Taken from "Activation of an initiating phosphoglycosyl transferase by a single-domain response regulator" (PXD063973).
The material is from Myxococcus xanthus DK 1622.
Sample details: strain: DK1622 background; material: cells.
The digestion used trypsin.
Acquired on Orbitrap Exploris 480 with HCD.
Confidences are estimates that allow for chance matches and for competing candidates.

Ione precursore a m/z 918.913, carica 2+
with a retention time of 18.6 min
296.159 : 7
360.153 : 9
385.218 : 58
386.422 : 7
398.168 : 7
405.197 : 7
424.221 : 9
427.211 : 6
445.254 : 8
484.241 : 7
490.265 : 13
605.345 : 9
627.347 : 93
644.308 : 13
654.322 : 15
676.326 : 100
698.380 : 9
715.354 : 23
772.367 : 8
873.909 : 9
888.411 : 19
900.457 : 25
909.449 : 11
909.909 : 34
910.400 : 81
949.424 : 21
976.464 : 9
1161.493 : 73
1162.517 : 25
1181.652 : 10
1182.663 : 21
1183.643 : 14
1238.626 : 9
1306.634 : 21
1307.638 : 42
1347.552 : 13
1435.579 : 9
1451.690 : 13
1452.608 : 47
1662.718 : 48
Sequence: RIDQC(+57.02)FEPDGEISDR [90%]
Modifications: carbamidomethylation on C5; Molecular formula: C75H117N23O29S; Theoretical neutral mass: 1835.8108 Da; Share of listed intensity explained: 55%; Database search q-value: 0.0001; Source protein: Endonuclease MutS2 (mutS2, Q1D4Q8); Protein positions: 136-150; Species: Myxococcus xanthus; Measured neutral mass: 1835.811 Da; Stretches of unproven order: R1-D3, Q4-E7, P8-D9, G10-E11, I12-D14
Fragment matches:
- 360.15: y3-NH3
- 385.22: b3
- 490.27: y4
- 676.33: y6
- 888.41: y8
- 909.91: precursor-H2O(2+)
- 910.40: precursor-NH3(2+)
- 949.42: b7
- 1161.49: b9
- 1347.55: b11
- 1435.58: y12-NH3
- 1452.61: y12
- 1662.72: b14